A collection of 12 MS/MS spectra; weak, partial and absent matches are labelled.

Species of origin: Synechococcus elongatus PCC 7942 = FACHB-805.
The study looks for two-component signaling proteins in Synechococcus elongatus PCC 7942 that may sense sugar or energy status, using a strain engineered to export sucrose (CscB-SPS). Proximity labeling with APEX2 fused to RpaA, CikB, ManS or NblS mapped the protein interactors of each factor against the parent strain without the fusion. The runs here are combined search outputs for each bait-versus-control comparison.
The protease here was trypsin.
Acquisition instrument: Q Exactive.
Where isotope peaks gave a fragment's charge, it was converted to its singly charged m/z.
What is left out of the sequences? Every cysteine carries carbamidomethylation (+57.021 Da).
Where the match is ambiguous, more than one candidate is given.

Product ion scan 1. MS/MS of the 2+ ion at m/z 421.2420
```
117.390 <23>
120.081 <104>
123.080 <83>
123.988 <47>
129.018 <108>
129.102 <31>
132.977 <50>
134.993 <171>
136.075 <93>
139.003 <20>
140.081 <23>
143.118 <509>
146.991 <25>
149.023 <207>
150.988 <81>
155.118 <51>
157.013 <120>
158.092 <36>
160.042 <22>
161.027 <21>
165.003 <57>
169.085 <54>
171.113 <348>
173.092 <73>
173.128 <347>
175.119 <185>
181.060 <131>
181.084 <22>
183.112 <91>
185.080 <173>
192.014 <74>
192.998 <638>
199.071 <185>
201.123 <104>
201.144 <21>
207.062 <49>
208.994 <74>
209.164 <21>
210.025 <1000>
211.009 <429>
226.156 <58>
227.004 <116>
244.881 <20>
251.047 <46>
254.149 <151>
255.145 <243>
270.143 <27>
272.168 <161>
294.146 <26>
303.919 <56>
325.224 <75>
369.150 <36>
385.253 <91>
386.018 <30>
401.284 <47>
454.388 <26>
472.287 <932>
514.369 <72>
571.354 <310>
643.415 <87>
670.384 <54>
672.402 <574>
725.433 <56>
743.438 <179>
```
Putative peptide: unknown

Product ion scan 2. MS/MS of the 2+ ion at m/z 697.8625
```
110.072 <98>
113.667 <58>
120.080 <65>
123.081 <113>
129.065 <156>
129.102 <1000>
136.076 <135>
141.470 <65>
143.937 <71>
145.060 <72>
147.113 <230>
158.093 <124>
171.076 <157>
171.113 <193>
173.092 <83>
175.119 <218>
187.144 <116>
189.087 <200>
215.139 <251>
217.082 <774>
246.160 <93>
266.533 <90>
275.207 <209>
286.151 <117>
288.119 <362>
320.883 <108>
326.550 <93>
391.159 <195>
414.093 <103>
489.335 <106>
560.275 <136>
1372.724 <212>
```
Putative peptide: no confident match

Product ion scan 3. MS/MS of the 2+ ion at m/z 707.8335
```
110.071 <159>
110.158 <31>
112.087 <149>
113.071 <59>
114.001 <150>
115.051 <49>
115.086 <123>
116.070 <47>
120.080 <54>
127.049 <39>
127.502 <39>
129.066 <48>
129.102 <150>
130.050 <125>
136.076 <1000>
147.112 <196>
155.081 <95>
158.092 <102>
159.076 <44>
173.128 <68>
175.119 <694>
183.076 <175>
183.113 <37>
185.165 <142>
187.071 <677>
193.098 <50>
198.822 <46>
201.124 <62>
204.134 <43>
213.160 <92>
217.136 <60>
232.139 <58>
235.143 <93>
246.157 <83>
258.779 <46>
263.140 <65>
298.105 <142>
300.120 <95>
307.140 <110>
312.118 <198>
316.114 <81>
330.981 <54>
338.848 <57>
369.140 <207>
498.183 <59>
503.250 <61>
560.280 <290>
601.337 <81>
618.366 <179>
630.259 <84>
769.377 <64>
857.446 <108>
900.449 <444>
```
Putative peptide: [Gln->pyro-Glu]-QAEGEPSDSSIRR
Confidence: likely, 75%
Close rivals: other [unlikely, 25%]
Assignments: y1 175.119, y5 618.366, b2 183.076, b3 312.118, b4 369.140, b5 498.183, y1-NH3 158.092, y5-NH3 601.337, y8-NH3 900.449, a2 155.081, EGE-H2O internal 298.105, PSD internal 300.120, EGE internal 316.114, R-NH3 immonium 112.087

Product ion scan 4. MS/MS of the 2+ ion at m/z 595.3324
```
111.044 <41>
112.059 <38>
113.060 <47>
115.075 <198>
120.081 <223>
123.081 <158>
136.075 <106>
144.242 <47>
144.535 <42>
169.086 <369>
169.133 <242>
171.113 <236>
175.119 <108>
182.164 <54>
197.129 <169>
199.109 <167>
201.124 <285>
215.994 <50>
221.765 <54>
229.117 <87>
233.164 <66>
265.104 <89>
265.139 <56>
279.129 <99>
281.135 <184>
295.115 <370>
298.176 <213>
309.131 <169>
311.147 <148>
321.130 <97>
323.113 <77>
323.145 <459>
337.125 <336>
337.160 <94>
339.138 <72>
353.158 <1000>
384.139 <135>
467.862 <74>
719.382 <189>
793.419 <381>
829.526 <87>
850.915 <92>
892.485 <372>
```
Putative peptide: TPVVFEQTLR
Confidence: possible, 60%
Close rivals: other [possible, 40%]
Assignments: y1 175.119, y6 793.419, y7 892.485, b2 199.109, b3 298.176, a2 171.113, F immonium 120.081

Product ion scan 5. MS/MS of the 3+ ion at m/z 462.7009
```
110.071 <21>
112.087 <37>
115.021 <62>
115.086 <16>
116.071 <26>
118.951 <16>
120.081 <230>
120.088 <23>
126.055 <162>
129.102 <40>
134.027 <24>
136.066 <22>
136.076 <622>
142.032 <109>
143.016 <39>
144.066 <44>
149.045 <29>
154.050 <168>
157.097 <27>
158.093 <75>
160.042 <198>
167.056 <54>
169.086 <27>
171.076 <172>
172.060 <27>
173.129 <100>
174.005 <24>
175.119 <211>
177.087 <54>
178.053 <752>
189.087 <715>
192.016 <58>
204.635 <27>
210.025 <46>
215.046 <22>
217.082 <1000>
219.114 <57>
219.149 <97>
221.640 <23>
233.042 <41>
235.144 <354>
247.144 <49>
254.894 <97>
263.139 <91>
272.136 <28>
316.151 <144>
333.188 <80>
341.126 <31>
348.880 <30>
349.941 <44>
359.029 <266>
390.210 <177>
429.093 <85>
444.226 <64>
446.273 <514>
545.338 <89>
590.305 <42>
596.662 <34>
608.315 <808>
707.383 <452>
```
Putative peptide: unassigned

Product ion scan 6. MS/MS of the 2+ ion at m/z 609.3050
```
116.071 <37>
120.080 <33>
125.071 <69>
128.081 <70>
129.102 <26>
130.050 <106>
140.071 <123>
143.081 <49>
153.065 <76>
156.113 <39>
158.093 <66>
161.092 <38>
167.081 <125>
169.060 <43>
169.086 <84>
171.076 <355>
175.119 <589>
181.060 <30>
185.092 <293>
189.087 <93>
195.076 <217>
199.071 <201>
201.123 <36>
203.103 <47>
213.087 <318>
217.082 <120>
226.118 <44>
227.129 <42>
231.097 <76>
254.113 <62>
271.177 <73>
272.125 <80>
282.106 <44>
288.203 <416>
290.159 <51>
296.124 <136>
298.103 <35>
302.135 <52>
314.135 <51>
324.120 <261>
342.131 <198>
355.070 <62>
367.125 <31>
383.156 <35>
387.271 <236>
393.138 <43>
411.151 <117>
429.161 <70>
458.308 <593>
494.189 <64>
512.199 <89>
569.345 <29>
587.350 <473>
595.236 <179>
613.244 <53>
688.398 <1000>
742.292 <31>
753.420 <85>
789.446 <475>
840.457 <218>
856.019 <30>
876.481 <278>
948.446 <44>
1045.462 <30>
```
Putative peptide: no reliable match

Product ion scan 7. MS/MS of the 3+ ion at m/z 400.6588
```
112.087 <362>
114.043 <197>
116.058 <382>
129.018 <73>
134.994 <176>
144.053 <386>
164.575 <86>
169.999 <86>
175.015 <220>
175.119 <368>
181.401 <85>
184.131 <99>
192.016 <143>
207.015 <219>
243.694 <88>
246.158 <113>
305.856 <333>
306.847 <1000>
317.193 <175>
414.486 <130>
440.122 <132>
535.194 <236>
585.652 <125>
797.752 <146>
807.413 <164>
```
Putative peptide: unassigned

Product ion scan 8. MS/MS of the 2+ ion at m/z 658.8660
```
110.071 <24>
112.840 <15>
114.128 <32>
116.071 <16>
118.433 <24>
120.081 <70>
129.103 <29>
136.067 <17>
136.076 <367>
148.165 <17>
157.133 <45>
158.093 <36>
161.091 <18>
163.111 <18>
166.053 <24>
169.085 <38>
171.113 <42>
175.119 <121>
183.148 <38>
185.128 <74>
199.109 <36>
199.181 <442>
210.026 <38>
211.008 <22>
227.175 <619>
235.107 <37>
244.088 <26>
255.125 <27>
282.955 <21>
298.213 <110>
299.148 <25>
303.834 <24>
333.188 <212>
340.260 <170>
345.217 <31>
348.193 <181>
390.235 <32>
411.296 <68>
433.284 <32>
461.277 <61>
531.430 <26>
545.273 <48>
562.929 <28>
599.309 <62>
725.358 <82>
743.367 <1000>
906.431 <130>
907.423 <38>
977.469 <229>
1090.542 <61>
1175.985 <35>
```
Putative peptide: LLLAYPTPDSAR
Confidence: probable, 90%
Assignments: y1 175.119, y3 333.188, y5 545.273, y7 743.367, y8 906.431, y9 977.469, b2 227.175, b3 340.260, b4 411.296, y1-NH3 158.093, y7-H2O 725.358, a2 199.181, LA-CO internal 157.133, PT-CO internal 171.113, LA internal 185.128, PT internal 199.109, AY internal 235.107, LLA internal 298.213, LAY internal 348.193, LLAY internal 461.277, Y immonium 136.076

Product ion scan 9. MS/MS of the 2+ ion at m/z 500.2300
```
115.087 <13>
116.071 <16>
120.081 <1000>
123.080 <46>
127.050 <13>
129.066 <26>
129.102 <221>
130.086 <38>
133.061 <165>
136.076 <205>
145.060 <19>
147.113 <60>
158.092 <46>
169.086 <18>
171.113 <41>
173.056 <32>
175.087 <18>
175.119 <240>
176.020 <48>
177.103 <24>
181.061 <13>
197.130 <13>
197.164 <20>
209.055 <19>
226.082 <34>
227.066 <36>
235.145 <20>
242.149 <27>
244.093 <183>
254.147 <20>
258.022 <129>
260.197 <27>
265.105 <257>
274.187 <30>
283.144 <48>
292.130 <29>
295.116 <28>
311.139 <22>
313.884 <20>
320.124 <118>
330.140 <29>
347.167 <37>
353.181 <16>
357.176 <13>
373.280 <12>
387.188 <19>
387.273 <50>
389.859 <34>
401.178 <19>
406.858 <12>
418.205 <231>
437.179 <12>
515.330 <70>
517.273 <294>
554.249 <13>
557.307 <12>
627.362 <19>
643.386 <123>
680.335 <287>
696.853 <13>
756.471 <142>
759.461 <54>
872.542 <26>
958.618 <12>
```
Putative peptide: DGFYVAGDR
Confidence: probable, 95%
Assignments: y1 175.119, y3 347.167, y4 418.205, y5 517.273, y6 680.335, b2 173.056, b3 320.124, y1-NH3 158.092, y3-NH3 330.140, y4-NH3 401.178, a2 145.060, a3 292.130, AG internal 129.066, VA internal 171.113, AGD internal 244.093, FY-CO internal 283.144, FY internal 311.139, F immonium 120.081, Y immonium 136.076

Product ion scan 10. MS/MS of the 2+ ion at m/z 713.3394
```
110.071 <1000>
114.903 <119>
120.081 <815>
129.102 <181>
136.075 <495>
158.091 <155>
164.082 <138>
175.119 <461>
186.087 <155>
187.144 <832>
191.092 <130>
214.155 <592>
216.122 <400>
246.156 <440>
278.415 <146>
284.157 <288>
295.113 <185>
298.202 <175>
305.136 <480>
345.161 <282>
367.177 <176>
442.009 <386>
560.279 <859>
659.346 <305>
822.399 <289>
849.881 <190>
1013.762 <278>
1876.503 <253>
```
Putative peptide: no peptide assigned

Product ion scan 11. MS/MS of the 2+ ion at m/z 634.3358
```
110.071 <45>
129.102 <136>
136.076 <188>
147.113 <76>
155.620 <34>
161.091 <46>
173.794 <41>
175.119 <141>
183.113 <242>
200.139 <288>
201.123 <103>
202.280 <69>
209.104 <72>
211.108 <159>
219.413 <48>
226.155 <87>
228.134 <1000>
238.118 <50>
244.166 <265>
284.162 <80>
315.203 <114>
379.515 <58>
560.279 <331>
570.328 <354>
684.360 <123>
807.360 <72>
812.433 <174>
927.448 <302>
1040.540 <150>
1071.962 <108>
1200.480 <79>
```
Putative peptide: unassigned

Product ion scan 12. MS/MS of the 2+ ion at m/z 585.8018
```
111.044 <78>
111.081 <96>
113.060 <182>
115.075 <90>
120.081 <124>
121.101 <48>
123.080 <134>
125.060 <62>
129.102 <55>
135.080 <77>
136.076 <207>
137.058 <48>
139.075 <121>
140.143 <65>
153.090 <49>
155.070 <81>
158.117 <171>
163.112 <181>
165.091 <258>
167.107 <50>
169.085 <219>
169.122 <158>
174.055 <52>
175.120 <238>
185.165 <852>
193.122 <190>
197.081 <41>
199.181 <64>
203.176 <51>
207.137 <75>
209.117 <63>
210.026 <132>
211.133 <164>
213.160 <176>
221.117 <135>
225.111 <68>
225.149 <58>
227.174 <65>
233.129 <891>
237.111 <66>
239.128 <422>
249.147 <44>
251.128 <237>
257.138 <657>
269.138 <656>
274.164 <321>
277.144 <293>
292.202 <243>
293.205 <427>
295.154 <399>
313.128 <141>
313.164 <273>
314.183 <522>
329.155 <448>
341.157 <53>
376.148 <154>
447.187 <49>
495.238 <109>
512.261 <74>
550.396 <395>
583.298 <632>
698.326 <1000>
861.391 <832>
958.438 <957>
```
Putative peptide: not identified